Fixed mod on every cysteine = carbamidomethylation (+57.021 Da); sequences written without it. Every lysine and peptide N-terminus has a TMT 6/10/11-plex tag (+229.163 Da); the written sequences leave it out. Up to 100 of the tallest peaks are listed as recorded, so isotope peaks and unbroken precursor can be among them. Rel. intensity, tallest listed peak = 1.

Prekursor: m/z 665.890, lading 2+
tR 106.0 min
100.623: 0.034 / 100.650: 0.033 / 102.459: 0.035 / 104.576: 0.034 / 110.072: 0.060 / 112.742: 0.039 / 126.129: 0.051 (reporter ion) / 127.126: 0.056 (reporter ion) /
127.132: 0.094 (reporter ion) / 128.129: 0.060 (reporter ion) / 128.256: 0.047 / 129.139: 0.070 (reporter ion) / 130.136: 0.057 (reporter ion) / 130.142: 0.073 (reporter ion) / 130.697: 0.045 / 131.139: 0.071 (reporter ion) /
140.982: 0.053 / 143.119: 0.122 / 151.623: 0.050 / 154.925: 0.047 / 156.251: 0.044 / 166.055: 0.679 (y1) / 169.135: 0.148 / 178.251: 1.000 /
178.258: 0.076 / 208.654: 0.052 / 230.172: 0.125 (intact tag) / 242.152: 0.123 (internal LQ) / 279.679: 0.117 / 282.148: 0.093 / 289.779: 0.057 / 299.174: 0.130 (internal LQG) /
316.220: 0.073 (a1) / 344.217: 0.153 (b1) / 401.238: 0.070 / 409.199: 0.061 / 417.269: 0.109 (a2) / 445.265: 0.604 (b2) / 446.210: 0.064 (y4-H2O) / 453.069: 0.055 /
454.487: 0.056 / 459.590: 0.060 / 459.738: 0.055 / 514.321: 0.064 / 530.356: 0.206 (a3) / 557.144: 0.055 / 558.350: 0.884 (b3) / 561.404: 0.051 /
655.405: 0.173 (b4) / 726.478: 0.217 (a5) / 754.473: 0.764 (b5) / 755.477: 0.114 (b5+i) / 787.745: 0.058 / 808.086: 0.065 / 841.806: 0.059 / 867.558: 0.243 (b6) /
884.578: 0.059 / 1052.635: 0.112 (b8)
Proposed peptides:
1. NTLPVLQGIM(+15.99) 0.99
Bonds covered: 8 of 9
From protein: Beta sliding clamp (Dhaf_0002, B8FXW7)
Location: 25-34
Neutral mass: 1329.765 Da
Termini: one end was not made by the enzyme

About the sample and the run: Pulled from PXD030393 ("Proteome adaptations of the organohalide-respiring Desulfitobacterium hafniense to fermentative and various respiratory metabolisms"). Organism(s): Desulfitobacterium hafniense DCB-2. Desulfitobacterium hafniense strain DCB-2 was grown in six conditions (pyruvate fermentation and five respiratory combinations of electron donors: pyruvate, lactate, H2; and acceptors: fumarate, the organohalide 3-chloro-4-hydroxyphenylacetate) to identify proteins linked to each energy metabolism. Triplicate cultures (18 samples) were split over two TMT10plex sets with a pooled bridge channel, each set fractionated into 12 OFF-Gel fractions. Sample conditions: strain: DCB-2; material: cells; extract: OFF-Gel peptide fraction; fraction: 04. enzyme=trypsin. The spectra come from Orbitrap Fusion Lumos, and fragmentation was by HCD.